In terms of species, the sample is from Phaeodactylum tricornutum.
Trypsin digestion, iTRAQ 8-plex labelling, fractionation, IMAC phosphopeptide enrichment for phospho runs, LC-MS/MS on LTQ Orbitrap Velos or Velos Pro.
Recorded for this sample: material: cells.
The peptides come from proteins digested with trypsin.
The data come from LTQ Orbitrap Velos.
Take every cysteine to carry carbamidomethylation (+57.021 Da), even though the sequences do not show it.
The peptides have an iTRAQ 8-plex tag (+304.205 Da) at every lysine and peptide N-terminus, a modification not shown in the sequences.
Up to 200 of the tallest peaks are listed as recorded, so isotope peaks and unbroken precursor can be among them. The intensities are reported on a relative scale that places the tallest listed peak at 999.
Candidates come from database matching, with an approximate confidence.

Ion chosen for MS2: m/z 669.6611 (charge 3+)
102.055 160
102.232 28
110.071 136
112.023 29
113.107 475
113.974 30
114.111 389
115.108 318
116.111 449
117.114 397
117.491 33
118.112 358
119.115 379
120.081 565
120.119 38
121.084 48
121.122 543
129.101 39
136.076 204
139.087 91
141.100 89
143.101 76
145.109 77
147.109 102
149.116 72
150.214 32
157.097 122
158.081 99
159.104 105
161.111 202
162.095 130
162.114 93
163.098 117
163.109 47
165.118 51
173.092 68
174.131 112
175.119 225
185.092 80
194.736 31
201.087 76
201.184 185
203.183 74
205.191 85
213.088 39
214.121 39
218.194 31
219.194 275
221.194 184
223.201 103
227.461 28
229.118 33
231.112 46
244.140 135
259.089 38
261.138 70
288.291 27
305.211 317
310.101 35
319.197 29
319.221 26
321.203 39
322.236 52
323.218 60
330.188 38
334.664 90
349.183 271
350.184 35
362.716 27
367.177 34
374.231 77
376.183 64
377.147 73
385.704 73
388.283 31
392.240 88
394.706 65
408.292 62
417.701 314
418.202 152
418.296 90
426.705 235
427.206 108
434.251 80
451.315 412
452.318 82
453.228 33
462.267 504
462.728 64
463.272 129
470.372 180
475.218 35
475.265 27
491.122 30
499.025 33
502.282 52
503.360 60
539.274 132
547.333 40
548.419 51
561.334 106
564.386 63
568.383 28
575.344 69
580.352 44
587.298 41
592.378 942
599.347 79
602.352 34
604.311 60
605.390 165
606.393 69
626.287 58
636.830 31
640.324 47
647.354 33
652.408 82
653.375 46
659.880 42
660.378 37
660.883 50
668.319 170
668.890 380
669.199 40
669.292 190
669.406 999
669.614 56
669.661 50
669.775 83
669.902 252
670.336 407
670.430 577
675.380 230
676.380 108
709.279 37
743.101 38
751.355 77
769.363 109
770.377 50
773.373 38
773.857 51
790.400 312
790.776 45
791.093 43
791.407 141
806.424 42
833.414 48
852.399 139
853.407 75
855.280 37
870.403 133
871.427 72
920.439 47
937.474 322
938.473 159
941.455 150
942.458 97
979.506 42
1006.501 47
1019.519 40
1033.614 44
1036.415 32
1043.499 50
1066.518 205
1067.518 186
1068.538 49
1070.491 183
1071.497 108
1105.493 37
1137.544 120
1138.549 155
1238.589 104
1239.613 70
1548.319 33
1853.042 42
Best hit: SM[+15.9949]ETTAEFDNVLSSR [very high]
Molecular formula: C76[13C]7H135N22[15N]O32S; Calculated monoisotopic mass: 2005.9569 Da; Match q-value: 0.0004; Measured neutral mass: 2005.961 Da
Peak identities:
175.119: y1
349.183: y3
462.267: y4
561.334: y5
675.380: y6
790.400: y7
937.474: y8
1066.518: y9
1137.544: y10
1238.589: y11
392.240: b1
539.274: b2
769.363: b4
870.403: b5
941.455: b6
1070.491: b7
244.140: y2-H2O
773.373: y7-NH3
920.439: y8-NH3
751.355: b4-H2O
852.399: b5-H2O
1006.501: b7-CH4SO
640.324: a3
669.661: precursor+++
377.147: internal FDN
102.055: imm(E)
305.211: tag ion
113.107: tag reporter
114.111: tag reporter
115.108: tag reporter
116.111: tag reporter
117.114: tag reporter
118.112: tag reporter
119.115: tag reporter
120.119: tag reporter
121.122: tag reporter
350.184: y3 isotope
463.272: y4 isotope
676.380: y6 isotope
791.407: y7 isotope
853.407: b5-H2O isotope
938.473: y8 isotope
942.458: b6 isotope
1067.518: y9 isotope
1071.497: b7 isotope
1138.549: y10 isotope